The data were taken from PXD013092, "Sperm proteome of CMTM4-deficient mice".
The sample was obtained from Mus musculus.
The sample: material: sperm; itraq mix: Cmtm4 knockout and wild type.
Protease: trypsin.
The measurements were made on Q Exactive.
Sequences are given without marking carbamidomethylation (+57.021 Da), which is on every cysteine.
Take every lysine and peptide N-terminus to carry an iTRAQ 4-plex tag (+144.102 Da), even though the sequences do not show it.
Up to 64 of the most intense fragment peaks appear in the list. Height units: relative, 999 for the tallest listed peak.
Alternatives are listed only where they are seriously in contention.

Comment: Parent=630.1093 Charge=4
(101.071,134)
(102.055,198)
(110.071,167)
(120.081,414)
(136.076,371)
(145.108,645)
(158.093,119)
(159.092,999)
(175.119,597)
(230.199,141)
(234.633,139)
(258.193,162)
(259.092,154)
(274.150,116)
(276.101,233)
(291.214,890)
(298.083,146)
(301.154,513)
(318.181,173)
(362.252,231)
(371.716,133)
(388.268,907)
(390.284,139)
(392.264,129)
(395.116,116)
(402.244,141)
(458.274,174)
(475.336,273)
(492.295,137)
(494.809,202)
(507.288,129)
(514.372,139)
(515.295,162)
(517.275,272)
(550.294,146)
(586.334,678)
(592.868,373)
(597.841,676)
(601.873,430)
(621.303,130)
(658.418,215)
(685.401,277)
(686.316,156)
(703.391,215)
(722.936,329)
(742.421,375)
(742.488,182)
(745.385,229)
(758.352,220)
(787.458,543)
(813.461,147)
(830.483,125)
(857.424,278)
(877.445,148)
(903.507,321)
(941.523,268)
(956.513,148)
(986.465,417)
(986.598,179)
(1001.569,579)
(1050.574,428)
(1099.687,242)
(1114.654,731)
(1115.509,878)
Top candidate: LVFKPDLTLEEIEAENPK
Confidence in the match: 90%
Formula: C107[13C]9H189N24[15N]3O34
Calculated mass: 2516.4103 Da
Precursor mass error: -0.9 ppm
Share of listed intensity explained: 28%
Cleavages seen: 8 of 17
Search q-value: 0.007
Observed mass: 2516.408 Da
Order not shown by the fragments: V2-D6, L7-T8, I12-N16
Peak assignments: 291.214 y1, 388.268 y2, 258.193 b1, 494.809 b6²⁺, 601.873 b8²⁺, 658.418 b9²⁺, 722.936 b10²⁺, 787.458 b11²⁺, 592.868 b8-H2O²⁺, 230.199 a1, 102.055 immonium E, 120.081 immonium F, 145.108 cleaved tag